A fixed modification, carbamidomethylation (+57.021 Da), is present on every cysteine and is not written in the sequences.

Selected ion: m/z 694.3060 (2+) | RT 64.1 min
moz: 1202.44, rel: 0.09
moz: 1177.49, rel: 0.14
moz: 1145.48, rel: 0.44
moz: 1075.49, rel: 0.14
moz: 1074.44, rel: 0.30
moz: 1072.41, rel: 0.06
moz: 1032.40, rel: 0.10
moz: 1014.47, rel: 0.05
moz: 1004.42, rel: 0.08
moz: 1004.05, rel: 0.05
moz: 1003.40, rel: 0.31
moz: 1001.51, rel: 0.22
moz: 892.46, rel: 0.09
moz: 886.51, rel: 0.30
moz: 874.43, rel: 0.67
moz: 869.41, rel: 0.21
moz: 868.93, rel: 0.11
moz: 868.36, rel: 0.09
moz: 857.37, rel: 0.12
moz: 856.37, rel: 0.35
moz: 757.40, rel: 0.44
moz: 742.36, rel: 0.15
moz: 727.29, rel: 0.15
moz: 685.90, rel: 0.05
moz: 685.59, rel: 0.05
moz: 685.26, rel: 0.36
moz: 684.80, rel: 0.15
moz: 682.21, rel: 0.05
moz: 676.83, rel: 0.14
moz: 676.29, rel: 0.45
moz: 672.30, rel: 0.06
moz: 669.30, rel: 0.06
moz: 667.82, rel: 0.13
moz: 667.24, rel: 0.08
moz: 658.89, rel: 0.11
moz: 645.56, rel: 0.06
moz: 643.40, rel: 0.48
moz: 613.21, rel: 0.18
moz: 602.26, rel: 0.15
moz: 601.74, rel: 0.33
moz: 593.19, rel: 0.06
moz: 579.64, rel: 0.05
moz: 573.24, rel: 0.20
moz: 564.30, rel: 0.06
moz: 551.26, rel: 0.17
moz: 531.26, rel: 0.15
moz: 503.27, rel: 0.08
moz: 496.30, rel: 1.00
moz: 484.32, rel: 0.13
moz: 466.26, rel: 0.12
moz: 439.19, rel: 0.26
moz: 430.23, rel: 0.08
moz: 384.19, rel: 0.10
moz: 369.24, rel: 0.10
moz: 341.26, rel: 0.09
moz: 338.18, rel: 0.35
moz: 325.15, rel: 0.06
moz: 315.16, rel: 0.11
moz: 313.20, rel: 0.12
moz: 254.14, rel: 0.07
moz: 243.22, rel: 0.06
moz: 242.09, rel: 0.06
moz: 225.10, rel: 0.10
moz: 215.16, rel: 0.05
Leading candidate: ELGSDENFGTYR
Chance of being right: 99%
Other possibilities: nothing close
Chemical formula: C59H86N16O23; Theoretical neutral mass: 1386.6052 Da; Precursor error: -5.6 ppm; Share of listed intensity explained: 54%; Bonds covered: 8 of 11; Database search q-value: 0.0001; Protein: PSI-J (AB1Y20_001663, A0AB34K9B0); Position in protein: 87-98; Organism: Prymnesium parvum; Residues whose order the peaks leave open: E1-L2, G3-S4, Y11-R12
Explained peaks:
mz,ion
215.16,a2
225.10,b2-H2O
243.22,b2
338.18,y2
369.24,b4-H2O
439.19,y3
484.32,b5-H2O
496.30,y4
564.30,y10-H2O++
573.24,y10++
613.21,b6-H2O
643.40,y5
685.26,p-H2O++
727.29,b7-H2O
757.40,y6
868.36,y7-H2O
869.41,y7-NH3
874.43,b8-H2O
886.51,y7
892.46,b8
1001.51,y8
1032.40,b10-H2O
1145.48,y10

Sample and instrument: Derived from Prymnesium parvum. Digested with trypsin. Instrument: Orbitrap Fusion; fragmentation: CID. Expect fragment mass errors of up to 0.5 m/z.